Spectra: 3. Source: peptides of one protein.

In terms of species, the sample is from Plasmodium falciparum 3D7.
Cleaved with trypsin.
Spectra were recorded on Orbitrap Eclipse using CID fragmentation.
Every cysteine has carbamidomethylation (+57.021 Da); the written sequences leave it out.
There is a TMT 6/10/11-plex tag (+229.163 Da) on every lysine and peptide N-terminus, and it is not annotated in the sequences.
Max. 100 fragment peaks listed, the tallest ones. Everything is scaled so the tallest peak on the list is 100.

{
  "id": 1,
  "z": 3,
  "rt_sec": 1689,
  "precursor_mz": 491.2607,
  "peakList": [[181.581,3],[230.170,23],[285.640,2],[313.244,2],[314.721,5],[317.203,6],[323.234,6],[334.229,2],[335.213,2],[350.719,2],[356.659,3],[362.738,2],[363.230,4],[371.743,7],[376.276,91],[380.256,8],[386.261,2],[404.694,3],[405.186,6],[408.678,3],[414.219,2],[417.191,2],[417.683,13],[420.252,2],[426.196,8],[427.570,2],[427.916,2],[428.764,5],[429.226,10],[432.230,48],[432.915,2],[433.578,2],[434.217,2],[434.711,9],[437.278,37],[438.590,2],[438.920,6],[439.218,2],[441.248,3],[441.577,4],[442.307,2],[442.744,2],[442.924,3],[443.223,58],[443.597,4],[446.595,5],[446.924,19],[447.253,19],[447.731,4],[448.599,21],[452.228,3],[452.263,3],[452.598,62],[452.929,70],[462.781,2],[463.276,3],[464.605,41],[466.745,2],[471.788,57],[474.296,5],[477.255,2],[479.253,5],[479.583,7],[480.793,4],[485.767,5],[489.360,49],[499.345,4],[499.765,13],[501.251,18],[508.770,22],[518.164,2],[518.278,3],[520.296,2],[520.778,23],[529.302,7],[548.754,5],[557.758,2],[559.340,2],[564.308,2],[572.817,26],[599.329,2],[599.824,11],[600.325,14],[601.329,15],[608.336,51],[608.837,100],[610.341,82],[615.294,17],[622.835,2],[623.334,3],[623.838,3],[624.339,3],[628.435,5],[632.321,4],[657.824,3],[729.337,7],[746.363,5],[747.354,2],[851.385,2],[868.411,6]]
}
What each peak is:
| m/z | ion |
|---|---|
| 230.170 | cleaved tag |
| 314.721 | y3-17^2+ |
| 317.203 | b1 |
| 323.234 | y3^2+ |
| 371.743 | y4-17^2+ |
| 376.276 | y1 |
| 380.256 | y4^2+ |
| 414.219 | b2-18 |
| 428.764 | y5-17^2+ |
| 432.230 | b2 |
| 437.278 | y5^2+ |
| 443.223 | b6-98^2+ |
| 471.788 | y6-98^2+ |
| 489.360 | y2 |
| 499.765 | b7-98^2+ |
| 501.251 | b3-98 |
| 520.778 | y6^2+ |
| 529.302 | y7-98^2+ |
| 548.754 | b7^2+ |
| 615.294 | b4-98 |
| 628.435 | y3-17 |
| 729.337 | b5-98 |
Peptide call: SDS[Phospho]NNRLK [99%]

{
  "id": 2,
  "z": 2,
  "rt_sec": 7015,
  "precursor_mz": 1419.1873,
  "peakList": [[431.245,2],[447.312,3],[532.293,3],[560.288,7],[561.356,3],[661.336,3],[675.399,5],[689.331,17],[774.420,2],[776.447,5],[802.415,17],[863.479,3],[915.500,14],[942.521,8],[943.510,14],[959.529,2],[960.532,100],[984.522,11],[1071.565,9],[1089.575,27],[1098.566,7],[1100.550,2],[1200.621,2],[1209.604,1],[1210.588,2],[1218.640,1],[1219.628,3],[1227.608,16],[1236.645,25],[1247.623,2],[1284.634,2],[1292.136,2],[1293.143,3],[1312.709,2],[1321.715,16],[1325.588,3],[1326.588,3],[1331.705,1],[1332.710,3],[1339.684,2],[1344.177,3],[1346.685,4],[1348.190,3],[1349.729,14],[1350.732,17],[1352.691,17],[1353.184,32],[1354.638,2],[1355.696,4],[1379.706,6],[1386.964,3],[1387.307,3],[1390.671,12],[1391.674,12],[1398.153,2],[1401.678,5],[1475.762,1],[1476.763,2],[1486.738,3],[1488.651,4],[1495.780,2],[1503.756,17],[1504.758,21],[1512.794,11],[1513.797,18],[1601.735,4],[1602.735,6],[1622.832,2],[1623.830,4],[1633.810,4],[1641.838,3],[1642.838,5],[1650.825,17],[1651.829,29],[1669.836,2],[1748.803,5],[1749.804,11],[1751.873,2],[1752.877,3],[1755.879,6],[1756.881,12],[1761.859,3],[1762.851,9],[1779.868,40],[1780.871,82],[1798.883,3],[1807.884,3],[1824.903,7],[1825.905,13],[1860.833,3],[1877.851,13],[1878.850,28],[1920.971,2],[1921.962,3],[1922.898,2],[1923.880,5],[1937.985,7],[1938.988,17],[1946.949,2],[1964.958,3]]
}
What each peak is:
| m/z | ion |
|---|---|
| 431.245 | b2 |
| 447.312 | y2 |
| 532.293 | a3 |
| 560.288 | b3 |
| 561.356 | y3 |
| 661.336 | a4 |
| 675.399 | y4 |
| 689.331 | b4 |
| 774.420 | a5 |
| 776.447 | y5 |
| 802.415 | b5 |
| 863.479 | y6 |
| 915.500 | b6 |
| 942.521 | y7-18 |
| 943.510 | y7-17 |
| 960.532 | y7 |
| 984.522 | b7-98 |
| 1071.565 | y8-18 |
| 1089.575 | y8 |
| 1098.566 | b8-98 |
| 1218.640 | y9-18 |
| 1219.628 | y9-17 |
| 1227.608 | b9-98 |
| 1236.645 | y9 |
| 1325.588 | b9 |
| 1326.588 | b9 13C |
| 1332.710 | y10-17 |
| 1349.729 | y10 |
| 1350.732 | y10 13C |
| 1390.671 | b10-98 |
| 1391.674 | b10-98 13C |
| 1488.651 | b10 |
| 1503.756 | b11-98 |
| 1504.758 | b11-98 13C |
| 1512.794 | y11 |
| 1513.797 | y11 13C |
| 1601.735 | b11 |
| 1602.735 | b11 13C |
| 1623.830 | y12-18 |
| 1641.838 | y12 |
| 1642.838 | y12 13C |
| 1650.825 | b12-98 |
| 1651.829 | b12-98 13C |
| 1748.803 | b12 |
| 1755.879 | y13 |
| 1756.881 | y13 13C |
| 1779.868 | b13-98 |
| 1780.871 | b13-98 13C |
| 1824.903 | y14-98 |
| 1825.905 | y14-98 13C |
| 1860.833 | b13-17 |
| 1877.851 | b13 |
| 1878.850 | b13 13C |
| 1937.985 | y15-98 |
Peptide call: SNEELLS[Phospho]NEYLFEPSTNNAK [99%]

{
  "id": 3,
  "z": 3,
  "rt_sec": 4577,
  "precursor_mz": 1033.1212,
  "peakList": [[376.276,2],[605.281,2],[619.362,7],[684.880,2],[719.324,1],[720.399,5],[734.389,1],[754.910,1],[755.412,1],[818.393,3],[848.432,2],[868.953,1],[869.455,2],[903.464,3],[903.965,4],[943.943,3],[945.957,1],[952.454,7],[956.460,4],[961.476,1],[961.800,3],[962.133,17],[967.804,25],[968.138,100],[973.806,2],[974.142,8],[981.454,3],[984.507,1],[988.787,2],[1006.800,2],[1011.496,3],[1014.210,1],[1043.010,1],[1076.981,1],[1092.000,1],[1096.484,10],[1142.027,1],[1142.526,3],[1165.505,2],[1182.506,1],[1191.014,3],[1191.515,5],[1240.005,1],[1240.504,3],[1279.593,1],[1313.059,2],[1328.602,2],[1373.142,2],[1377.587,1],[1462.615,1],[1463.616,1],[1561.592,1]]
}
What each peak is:
| m/z | ion |
|---|---|
| 376.276 | y1 |
| 605.281 | b3 |
| 619.362 | y3 |
| 684.880 | y7^2+ |
| 719.324 | b4 |
| 720.399 | y8^2+ |
| 734.389 | y4 |
| 754.910 | y9-98^2+ |
| 755.412 | y9-98^2+ 13C |
| 818.393 | b5 |
| 848.432 | y5 |
| 868.953 | y11-98^2+ |
| 869.455 | y11-98^2+ 13C |
| 952.454 | y12-98^2+ |
| 981.454 | b6 |
| 1011.496 | y6 |
| 1096.484 | b7 |
| 1165.505 | b8-98 |
| 1191.014 | b16-98^2+ |
| 1191.515 | b16-98^2+ 13C |
| 1240.005 | b16^2+ |
| 1240.504 | b16^2+ 13C |
Peptide call: DMENVYDS[Phospho]NNS[Phospho]AKYNDNEK [99%]

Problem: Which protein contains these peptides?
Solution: Chloroquine resistance marker protein (PF3D7_1343800, C0H5G6).